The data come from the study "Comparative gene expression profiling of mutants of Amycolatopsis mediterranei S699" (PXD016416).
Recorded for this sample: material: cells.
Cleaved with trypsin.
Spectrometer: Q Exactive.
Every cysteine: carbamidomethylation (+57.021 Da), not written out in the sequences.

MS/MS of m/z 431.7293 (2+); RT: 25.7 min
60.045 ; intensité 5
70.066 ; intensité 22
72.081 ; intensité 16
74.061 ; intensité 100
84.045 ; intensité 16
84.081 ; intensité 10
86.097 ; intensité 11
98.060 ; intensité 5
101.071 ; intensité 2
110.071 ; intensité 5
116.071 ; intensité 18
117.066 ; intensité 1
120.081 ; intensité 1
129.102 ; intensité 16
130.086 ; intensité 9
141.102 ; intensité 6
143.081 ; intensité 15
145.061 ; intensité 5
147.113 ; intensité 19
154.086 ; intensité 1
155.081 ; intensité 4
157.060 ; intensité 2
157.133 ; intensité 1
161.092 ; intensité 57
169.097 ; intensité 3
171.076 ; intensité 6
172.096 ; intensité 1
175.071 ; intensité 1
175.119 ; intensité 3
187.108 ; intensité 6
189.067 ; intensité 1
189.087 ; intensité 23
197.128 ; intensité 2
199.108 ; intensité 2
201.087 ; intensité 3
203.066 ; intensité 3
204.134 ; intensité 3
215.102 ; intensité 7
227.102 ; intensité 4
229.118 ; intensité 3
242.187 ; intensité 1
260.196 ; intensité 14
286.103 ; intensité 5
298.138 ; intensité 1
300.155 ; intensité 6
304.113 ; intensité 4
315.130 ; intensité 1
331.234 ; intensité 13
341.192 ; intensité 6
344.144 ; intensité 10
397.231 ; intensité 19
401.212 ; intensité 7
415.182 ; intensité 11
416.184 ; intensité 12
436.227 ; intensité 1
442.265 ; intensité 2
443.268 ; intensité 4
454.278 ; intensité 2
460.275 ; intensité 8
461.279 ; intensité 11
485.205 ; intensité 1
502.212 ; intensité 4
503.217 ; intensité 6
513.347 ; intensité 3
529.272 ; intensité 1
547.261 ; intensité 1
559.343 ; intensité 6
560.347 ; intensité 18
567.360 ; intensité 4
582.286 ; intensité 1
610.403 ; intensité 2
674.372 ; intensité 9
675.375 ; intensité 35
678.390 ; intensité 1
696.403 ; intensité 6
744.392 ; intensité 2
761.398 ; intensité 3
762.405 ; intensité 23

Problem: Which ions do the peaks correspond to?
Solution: y1+ (147.11), y2+ (260.20), y3+ (331.23), y4+ (460.28), y5+ (559.34), y6+ (674.37), y7+ (761.40), b2+ (189.09), b3+ (304.11), y1-H2O+ (129.10), y1-NH3+ (130.09), y2-H2O+ (242.19), y4-H2O+ (442.27), b2-H2O+ (171.08), b3-H2O+ (286.10), a1+ (74.06), a2+ (161.09), internal SD-CO (175.07), internal DV-CO (187.11), internal EA (201.09), internal SD (203.07), internal DV (215.10), internal VE (229.12), internal VEA (300.16), internal DVE (344.14), internal DVEA (415.18), immonium S (60.05), immonium V (72.08), immonium E-H2O (84.05), immonium K-NH3 (84.08), immonium L/I (86.10)

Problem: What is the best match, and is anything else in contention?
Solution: TSDVEALK - very strong, 99%

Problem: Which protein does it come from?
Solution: Elongation factor Ts (tsf, A0A9R0NTU0), residues 101 to 108.

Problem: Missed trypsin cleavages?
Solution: Zero.

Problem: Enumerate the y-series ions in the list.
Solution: y1, y2, y3, y4, y5, y6 and y7.

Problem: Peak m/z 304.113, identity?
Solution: Peak m/z 304.113 -> b3+: the first 3 residues (TSD), charge 1+.